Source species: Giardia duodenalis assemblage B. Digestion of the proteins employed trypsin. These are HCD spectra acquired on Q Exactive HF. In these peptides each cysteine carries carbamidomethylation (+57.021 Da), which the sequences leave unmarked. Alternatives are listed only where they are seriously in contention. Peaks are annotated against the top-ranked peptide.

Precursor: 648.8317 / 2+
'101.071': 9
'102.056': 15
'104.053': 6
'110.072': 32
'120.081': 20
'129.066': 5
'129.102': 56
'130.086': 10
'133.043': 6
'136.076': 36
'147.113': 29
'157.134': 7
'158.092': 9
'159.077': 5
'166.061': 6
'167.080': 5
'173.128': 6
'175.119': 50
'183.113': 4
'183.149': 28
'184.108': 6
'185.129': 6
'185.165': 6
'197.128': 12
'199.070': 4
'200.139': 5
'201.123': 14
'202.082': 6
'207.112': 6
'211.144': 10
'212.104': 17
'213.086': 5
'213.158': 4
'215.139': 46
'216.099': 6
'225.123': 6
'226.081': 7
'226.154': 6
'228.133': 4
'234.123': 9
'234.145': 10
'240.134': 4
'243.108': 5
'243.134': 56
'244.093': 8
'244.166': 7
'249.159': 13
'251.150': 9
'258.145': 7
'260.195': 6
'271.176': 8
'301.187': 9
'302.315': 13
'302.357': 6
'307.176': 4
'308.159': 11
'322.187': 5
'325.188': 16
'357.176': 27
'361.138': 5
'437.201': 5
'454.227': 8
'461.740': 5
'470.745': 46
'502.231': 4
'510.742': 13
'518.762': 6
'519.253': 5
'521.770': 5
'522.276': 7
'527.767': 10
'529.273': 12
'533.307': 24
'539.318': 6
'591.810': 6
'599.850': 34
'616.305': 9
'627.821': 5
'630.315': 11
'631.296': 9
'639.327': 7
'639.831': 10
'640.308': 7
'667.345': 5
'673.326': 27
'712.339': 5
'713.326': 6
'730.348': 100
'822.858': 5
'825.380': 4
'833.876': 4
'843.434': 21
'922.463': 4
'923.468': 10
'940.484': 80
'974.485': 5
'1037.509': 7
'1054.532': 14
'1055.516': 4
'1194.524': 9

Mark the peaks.
y1 at 147.113, y2 at 244.166, y3 at 301.187, y6 at 529.273, y7 at 616.305, y8 at 673.326, y9 at 730.348, y10 at 843.434, y11 at 940.484, y11++ at 470.745, y12 at 1054.532, y12++ at 527.767, b2 at 243.134, b3 at 357.176, b4 at 454.227, y1-H2O at 129.102, y1-NH3 at 130.086, y2-H2O at 226.154, y9-H2O at 712.339, y9-NH3 at 713.326, y11-H2O++ at 461.740, y12-NH3 at 1037.509, y12-H2O++ at 518.762, y12-NH3++ at 519.253, b2-H2O at 225.123, b4-NH3 at 437.201, a2 at 215.139, prec-H2O++ at 639.831, PL-CO internal at 183.149, NP-CO internal at 184.108, GGS internal at 202.082, PL internal at 211.144, NP internal at 212.104, EN-CO internal at 216.099, EN-H2O internal at 226.081, LGG internal at 228.133, EN internal at 244.093, NPL internal at 325.188, imm. E at 102.056

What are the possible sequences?
* LENPLGGSGGNGPK (almost certain)

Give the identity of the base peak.
At m/z 730.348: y9, corresponding to the last 9 residues (GGSGGNGPK), charge 1+.

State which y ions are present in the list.
y1, y2, y3, y6, y7, y8, y9, y10, y11 and y12.